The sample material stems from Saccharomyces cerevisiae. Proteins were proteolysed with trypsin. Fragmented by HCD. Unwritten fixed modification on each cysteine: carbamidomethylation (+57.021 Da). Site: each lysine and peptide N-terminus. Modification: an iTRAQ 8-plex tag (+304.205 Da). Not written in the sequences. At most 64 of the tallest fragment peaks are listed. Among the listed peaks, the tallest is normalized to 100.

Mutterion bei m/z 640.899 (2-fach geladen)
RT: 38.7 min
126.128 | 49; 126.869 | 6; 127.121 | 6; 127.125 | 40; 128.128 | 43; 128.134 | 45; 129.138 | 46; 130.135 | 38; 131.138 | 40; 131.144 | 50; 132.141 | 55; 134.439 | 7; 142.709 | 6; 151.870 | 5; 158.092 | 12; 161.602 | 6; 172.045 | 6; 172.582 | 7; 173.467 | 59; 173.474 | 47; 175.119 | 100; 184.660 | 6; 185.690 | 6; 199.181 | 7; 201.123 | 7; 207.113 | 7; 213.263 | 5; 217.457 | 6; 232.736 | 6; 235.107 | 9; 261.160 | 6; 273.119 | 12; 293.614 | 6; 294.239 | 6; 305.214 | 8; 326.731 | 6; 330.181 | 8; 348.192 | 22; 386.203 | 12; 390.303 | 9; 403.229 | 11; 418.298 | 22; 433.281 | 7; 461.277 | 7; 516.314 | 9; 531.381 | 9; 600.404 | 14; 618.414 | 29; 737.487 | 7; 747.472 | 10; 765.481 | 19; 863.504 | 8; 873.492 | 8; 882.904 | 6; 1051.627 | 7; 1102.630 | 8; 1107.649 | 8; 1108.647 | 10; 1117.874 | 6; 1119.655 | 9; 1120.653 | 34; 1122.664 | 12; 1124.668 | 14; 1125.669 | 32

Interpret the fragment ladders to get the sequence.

Neutral mass 1279.783 Da (precursor m/z 640.899, 2+).

Reading from the C-terminal end, the y series starts at water plus a proton (19.018):
y1 175.119: +156.101 = R
y3 403.229: +228.110 = possibly D + L/I, or E + V, or M + P (order not shown)
y4 516.314: +113.085 = L/I
y? 863.504: +347.190 = unidentified residues
The last y ion falls 417.29 short of MH+, which corresponds to L/I with the terminal +304.21

Beginning at a proton (1.007), read the b ions from the N-terminus:
b1 418.298: +417.291 = L/I with the terminal +304.21
b2 531.381: +113.083 = L/I
b3 618.414: +87.033 = S
b4 765.481: +147.067 = F

Putting the steps together: LLSFL[228.110 Da]R. This is not a full sequence. Each L may be isoleucine.

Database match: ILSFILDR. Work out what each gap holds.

- LD: calculated 228.111, observed 228.110
Whole peptide: calculated 1279.781 Da, measured 1279.783.

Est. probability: 0.99
Assignments: 158.09 [y1-NH3], 175.12 [y1], 273.12 [y2-NH3], 305.21 [cleaved tag], 330.18 [int. LSF-H2O], 348.19 [int. LSF], 386.20 [y3-NH3], 390.30 [a1], 403.23 [y3], 418.30 [b1], 461.28 [int. LSFI], 516.31 [y4], 531.38 [b2], 600.40 [b3-H2O], 618.41 [b3], 737.49 [a4], 747.47 [b4-H2O], 765.48 [b4], 863.50 [y7]